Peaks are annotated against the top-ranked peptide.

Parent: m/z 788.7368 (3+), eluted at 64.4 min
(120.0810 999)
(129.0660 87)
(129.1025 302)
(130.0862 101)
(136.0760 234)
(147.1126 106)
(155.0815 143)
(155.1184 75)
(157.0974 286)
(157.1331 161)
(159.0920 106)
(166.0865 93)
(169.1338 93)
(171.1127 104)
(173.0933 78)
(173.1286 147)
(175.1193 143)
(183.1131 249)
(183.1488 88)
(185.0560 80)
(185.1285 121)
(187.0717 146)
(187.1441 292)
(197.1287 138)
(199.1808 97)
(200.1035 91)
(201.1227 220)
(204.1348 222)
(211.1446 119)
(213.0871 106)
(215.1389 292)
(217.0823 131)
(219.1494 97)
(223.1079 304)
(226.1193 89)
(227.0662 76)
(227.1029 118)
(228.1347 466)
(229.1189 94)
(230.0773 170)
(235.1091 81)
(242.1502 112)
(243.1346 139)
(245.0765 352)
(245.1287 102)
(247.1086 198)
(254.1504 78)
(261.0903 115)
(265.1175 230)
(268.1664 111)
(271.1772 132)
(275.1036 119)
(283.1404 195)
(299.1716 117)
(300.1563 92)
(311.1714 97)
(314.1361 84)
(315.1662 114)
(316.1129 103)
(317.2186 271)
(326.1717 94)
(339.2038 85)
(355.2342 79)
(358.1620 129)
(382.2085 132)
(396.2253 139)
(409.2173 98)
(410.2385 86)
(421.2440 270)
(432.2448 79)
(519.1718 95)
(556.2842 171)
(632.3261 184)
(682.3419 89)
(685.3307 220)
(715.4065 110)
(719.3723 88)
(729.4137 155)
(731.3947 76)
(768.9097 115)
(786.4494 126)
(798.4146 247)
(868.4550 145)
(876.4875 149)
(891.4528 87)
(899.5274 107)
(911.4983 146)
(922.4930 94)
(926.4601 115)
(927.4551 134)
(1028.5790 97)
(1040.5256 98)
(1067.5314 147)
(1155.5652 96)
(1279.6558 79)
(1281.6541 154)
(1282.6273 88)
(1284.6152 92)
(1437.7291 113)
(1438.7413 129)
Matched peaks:
147.1126  y1
204.1348  y2
317.2186  y3
432.2448  y4
632.3261  y6
731.3947  y7
868.4550  y8
1281.6541  y12
1437.7291  y14
719.3723  y14^2
768.9097  y15^2
926.4601  y18^2
157.0974  b2
228.1347  b3
299.1716  b4
130.0862  y1-NH3
682.3419  y13-NH3^2
382.2085  b5-H2O
1279.6558  b14-H2O
129.1025  a2
271.1772  a4
200.1035  internal GAA
300.1563  internal LAD
316.1129  internal ADE
358.1620  internal EDL
1438.7413  y14 13C
Interpretation: VGAATLADEVGVDVAQHVAEDLGK
How sure: firm
Theoretical neutral mass: 2363.1969 Da
Precursor error: -3.5 ppm
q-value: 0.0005
Protein: Trifunctional enzyme subunit alpha, mitochondrial (Hadha, Q8BMS1)
Organism: Mus musculus

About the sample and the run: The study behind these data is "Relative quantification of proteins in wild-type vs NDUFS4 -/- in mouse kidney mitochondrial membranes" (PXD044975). The sample comes from Mus musculus. Conditions of this sample: material: kidney mitochondrial membranes; genotype: Ndufs4 knockout (-/-); health: Leigh syndrome model; time: age 4-5 weeks. enzyme=trypsin. Spectra from Q Exactive HF, fragmentation method HCD.